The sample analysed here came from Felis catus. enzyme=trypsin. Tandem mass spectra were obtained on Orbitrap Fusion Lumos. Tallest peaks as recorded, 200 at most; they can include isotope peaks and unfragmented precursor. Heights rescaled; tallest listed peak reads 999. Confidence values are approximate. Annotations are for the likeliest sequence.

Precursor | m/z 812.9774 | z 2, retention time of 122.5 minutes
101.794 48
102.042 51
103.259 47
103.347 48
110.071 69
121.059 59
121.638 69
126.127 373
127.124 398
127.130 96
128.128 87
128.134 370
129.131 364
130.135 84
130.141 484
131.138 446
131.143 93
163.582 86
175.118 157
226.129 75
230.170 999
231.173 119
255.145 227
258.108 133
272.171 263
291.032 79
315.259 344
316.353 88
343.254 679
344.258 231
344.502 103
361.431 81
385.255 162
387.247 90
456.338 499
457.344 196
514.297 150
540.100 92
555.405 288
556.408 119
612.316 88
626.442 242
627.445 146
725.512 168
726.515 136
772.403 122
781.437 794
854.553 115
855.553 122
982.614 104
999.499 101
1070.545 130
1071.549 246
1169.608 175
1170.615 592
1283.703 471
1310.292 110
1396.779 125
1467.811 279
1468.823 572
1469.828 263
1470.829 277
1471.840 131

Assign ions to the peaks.
126.127 [reporter ion], 127.124 [reporter ion], 127.130 [reporter ion], 128.128 [reporter ion], 128.134 [reporter ion], 129.131 [reporter ion], 130.135 [reporter ion], 130.141 [reporter ion], 131.138 [reporter ion], 131.143 [reporter ion], 175.118 [y1], 230.170 [intact tag], 231.173 [intact tag isotope], 255.145 [y2-NH3], 272.171 [y2], 315.259 [a1], 343.254 [b1], 344.258 [b1 isotope], 385.255 [y3], 456.338 [b2], 457.344 [b2 isotope], 514.297 [y4], 555.405 [b3], 556.408 [b3 isotope], 626.442 [b4], 627.445 [b4 isotope], 725.512 [b5], 726.515 [b5 isotope], 854.553 [b6], 855.553 [b6 isotope], 982.614 [b7], 999.499 [y8], 1070.545 [y9], 1169.608 [y10]

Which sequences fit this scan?
[TMT6plex]-LIVAVEQEEIPR (confidence 99%)

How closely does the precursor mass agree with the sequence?
+0.2 ppm, based on a calculated m/z of 812.9772.

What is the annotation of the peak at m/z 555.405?
For m/z 555.405, the assignment is b3: the first 3 residues (LIV), charge 1+.

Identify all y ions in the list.
y1, y2, y3, y4, y8, y9 and y10.